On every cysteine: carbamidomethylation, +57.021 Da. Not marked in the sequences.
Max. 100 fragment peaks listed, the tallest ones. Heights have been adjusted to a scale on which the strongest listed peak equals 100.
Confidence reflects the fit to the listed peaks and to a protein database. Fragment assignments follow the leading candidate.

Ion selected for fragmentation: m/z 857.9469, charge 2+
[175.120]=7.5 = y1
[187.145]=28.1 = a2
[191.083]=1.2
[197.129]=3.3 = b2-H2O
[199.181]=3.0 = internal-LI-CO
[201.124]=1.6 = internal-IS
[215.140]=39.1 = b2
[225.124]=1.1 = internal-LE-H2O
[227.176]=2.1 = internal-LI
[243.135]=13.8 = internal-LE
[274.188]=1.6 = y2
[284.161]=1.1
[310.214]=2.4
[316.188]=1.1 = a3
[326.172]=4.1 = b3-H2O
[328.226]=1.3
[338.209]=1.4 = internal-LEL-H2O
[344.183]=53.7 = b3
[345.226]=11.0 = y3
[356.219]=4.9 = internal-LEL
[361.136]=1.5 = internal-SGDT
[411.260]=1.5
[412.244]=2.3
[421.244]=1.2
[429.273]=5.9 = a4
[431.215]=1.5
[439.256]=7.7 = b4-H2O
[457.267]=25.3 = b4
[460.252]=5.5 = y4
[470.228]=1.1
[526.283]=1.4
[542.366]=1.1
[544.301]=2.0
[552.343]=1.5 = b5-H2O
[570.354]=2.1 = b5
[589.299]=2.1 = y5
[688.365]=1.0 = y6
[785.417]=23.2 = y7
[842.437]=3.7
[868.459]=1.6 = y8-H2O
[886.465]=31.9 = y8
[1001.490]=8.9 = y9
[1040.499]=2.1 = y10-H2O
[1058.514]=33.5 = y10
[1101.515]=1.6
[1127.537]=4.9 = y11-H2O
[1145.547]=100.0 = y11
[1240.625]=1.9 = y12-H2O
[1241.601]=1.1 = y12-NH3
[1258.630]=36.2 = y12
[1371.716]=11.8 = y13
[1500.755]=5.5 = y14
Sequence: TLELISGDTPVEDAVR - near certain, 99%
PTMs: none | Calculated monoisotopic mass: 1713.8785 Da | Intensity explained: 95% | Backbone bonds with an ion: 14 of 15 | Measured neutral mass: 1713.879 Da

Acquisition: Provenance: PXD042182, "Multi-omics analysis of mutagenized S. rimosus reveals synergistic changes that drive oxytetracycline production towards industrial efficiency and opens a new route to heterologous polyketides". Species of origin: Streptomyces rimosus subsp. rimosus. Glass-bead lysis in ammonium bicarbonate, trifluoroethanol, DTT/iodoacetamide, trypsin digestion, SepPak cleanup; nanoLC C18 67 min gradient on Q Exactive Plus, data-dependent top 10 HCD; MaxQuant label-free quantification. Sample details: material: cells. Protease used: trypsin. Multiply charged fragments may be listed at their singly charged m/z, since the data were charge-deconvoluted.